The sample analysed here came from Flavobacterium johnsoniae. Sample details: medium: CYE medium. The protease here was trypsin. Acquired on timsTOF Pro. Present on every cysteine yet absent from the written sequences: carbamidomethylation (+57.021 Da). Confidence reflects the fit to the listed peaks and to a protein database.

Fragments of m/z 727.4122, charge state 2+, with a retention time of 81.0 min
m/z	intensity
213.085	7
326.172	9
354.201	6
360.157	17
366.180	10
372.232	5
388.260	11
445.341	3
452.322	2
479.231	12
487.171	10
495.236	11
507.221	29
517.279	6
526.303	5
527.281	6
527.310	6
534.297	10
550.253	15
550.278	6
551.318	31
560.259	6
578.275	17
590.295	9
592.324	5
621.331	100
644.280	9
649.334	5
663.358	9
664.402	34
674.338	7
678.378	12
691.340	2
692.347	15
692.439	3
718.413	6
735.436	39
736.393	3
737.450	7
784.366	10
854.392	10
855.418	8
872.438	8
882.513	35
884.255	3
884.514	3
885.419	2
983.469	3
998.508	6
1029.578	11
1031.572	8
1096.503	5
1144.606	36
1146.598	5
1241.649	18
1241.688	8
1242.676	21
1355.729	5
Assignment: VLPDFFALYQIK
Confidence: 99%
Modified residues: none | Elemental formula: C73H108N14O17 | Calculated monoisotopic mass: 1452.8017 Da | Precursor mass error: +5.6 ppm | Intensity explained: 57% | Backbone bonds with an ion: 8 of 11 | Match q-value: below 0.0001
Assignments: [(388.260, "y3+"), (551.318, "y4+"), (664.402, "y5+"), (735.436, "y6+"), (882.513, "y7+"), (1029.578, "y8+"), (1144.606, "y9+"), (1241.649, "y10+"), (621.331, "y10++"), (534.297, "y4-NH3+"), (718.413, "p-H2O++"), (213.085, "int. PD"), (326.172, "int. LPD"), (360.157, "int. PDF"), (366.180, "int. FFA"), (507.221, "int. PDFF"), (691.340, "int. PDFFAL")]